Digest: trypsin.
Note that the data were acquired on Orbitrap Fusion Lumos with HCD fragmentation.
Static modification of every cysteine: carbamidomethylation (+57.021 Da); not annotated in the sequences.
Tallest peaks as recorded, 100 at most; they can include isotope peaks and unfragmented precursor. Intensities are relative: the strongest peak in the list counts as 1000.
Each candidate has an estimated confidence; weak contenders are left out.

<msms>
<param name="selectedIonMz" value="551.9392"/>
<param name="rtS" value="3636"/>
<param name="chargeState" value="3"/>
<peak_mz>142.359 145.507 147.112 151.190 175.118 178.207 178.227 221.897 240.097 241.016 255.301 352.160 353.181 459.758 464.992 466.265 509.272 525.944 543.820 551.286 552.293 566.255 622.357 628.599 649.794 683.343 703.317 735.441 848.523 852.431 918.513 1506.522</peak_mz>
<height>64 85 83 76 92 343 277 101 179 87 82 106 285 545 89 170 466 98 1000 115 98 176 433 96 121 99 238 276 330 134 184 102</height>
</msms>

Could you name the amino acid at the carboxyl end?
R, that is, arginine.

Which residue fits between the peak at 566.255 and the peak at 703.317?
Measured gap 137.062 versus residue mass 137.059: a match to histidine (H).

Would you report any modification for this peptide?
Yes, the peptide carries a diglycine remnant of ubiquitin on K2.

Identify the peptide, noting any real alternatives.
LK(gg)DYAFVHFEDR (confidence 0.99)

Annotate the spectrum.
ion	m/z
y1+	175.12
y5++	352.16
b5++	353.18
y4+	566.26
y10++	649.79
y5+	703.32
b6+	852.43

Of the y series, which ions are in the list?
y1, y4, y5 and y10.

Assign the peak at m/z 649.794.
The peak at m/z 649.794 is assigned to y10++, which represents the last 10 residues (DYAFVHFEDR), charge 2+.